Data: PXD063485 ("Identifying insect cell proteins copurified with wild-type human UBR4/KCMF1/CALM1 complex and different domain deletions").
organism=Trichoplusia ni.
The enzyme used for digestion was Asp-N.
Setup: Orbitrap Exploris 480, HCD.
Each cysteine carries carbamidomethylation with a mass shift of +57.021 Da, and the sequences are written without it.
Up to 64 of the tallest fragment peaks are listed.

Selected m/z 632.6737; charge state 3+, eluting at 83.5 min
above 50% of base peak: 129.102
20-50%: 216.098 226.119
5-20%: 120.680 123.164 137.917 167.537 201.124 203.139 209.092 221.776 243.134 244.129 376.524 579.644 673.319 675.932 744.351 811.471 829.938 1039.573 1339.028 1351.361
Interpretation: DKSQVDALEVTHKLEAL
How sure: 90%
Other contenders: n/a
Mods: none; Chemical formula: C82H138N22O29; Precursor error: -0.4 ppm; Explained intensity: 28%; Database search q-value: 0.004; Protein: Uncharacterized abhydrolase domain-containing protein DDB_G0269086-like (LOC113499605, A0A7E5W617); Location: 408-424; Species: Trichoplusia ni; Observed mass: 1894.999 Da; Residues the ladder does not order: D1-K2, S3-D6, E9-V10, T11-E15, A16-L17
Peak labels: 203.139 -> y2; 811.471 -> y7; 1039.573 -> y9; 244.129 -> b2; 673.319 -> b6; 744.351 -> b7; 226.119 -> b2-H2O